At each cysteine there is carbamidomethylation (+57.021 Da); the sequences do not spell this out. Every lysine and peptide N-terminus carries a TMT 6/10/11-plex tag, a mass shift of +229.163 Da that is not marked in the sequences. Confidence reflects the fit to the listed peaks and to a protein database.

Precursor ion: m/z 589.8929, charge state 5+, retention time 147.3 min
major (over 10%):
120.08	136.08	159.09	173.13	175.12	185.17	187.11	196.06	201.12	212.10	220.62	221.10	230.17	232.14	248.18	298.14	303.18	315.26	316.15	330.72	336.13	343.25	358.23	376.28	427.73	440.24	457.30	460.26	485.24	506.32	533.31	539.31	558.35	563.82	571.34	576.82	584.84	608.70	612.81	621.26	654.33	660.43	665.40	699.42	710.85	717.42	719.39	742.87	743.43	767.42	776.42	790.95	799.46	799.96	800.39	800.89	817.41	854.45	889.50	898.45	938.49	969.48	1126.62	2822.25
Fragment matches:
- 120.08: imm F
- 136.08: imm Y
- 175.12: y1
- 220.62: y4^2
- 230.17: whole tag
- 232.14: y2
- 298.14: int. TVD-H2O
- 303.18: y3
- 316.15: int. TVD
- 358.23: b1
- 427.73: y8^2
- 440.24: y4
- 457.30: b2
- 485.24: y9^2
- 539.31: y5
- 654.33: y6
- 719.39: b4
- 767.42: y7
- 776.42: b5
- 854.45: y8
- 889.50: b6
- 969.48: y9
Peptide candidates:
  QVFDGLHM(ox)DPYDLTVDSLDVHAGR (confidence 99%)
Modified residues: oxidation on M8; Mass error: +1.8 ppm; Matched intensity: 39%; Bonds covered: 14 of 23; Taxon: Homo sapiens; Stretches of unproven order: F3-D4, H7-V15

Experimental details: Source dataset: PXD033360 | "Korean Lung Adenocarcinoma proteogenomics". Sample: Homo sapiens. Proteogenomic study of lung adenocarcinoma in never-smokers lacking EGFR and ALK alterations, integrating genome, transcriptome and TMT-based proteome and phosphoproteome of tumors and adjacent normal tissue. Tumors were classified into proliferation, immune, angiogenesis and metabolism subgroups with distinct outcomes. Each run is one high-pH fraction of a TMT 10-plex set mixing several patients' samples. Proteolysis: trypsin. MS2 spectra: HCD, acquired on Q Exactive.